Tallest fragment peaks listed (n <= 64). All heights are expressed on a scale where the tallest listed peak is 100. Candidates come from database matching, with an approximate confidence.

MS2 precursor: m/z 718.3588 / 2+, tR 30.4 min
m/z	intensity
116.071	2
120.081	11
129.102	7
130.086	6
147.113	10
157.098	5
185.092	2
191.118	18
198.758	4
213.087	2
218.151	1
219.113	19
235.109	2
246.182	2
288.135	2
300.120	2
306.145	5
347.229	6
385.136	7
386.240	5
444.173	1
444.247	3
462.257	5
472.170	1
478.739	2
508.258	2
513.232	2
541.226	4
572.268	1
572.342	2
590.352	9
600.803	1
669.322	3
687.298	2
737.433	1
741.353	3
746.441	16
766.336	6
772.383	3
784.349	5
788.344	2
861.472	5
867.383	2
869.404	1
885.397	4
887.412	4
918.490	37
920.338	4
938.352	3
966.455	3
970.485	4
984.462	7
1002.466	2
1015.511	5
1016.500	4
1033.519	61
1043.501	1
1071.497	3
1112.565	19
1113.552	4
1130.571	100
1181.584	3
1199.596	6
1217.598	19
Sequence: AFSPN[Deamidated]GDGVKDTVK
Reliability: 0.99
Competing matches: none
Mods: deamidation on N5
Monoisotopic mass: 1434.6991 Da
Precursor mass error: +2.8 ppm
Backbone bonds with an ion: 11 of 13
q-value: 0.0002
Order not shown by the fragments: A1-F2, G8-V9
Assigned peaks: {"120.081": "Imm-F", "129.102": "y1-H2O", "130.086": "y1-NH3", "147.113": "y1", "157.098": "int(GV)", "185.092": "int(SP)", "191.118": "a2", "213.087": "int(PN[Deamidated])", "219.113": "b2", "235.109": "int(FS)", "246.182": "y2", "288.135": "b3-H2O", "300.120": "int(SPN[Deamidated])", "306.145": "b3", "347.229": "y3", "385.136": "int(PN[Deamidated]GD)", "444.247": "y4-H2O", "462.257": "y4", "508.258": "y10-H2O++", "541.226": "int(PN[Deamidated]GDGV)", "572.342": "y5-H2O", "590.352": "y5", "746.441": "y7", "861.472": "y8", "918.490": "y9", "1015.511": "y10-H2O", "1016.500": "y10-NH3", "1033.519": "y10", "1112.565": "y11-H2O", "1113.552": "y11-NH3", "1130.571": "y11", "1199.596": "y12-H2O", "1217.598": "y12"}

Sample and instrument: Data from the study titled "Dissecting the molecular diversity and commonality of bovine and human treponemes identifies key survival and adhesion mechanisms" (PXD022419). Sample conditions: organism: Treponema phagedenis; material: cell pellet. Protease for the digest: trypsin. Acquisition was done on Q Exactive.